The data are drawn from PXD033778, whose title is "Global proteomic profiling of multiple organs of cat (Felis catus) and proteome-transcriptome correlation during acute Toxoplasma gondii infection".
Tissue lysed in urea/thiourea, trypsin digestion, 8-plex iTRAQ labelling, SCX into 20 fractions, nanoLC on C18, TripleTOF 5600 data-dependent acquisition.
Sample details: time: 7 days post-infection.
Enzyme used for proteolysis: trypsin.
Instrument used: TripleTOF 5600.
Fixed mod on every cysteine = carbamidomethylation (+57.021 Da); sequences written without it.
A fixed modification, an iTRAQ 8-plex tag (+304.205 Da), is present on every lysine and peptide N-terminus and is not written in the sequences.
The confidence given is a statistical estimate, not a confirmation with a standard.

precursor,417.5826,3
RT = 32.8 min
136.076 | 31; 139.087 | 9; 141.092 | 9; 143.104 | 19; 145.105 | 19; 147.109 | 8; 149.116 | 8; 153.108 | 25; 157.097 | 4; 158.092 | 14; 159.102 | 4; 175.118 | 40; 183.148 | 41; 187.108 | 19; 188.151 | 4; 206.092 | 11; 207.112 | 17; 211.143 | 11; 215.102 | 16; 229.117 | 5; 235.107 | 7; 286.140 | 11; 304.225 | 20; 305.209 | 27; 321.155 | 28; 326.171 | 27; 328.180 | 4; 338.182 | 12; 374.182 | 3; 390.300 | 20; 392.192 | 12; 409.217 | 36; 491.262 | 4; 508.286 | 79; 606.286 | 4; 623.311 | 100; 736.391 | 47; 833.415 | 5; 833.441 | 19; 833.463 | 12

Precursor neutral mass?
1249.726 Da = 3 × (m/z − 1.00728).

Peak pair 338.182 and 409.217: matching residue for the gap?
The interval measures 71.035 and matches alanine (A), residue mass 71.037.

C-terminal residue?
Arginine (R)

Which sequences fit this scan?
LPLDVAYR
Confidence: 99%
Alternative assignments: n/a

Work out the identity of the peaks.
y1 at 175.118 | y2 at 338.182 | y3 at 409.217 | y4 at 508.286 | y5 at 623.311 | y6 at 736.391 | y7 at 833.441 | y1-NH3 at 158.092 | y2-NH3 at 321.155 | y3-NH3 at 392.192 | y4-NH3 at 491.262 | y5-NH3 at 606.286 | a1 at 390.300 | internal-PL-CO at 183.148 | internal-DV-CO at 187.108 | internal-AY-CO at 207.112 | internal-PL at 211.143 | internal-DV at 215.102 | internal-LD at 229.117 | internal-AY at 235.107 | internal-DVA at 286.140 | internal-PLD at 326.171 | Imm-Y at 136.076 | tag ion at 305.209

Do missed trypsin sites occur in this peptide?
No site was missed.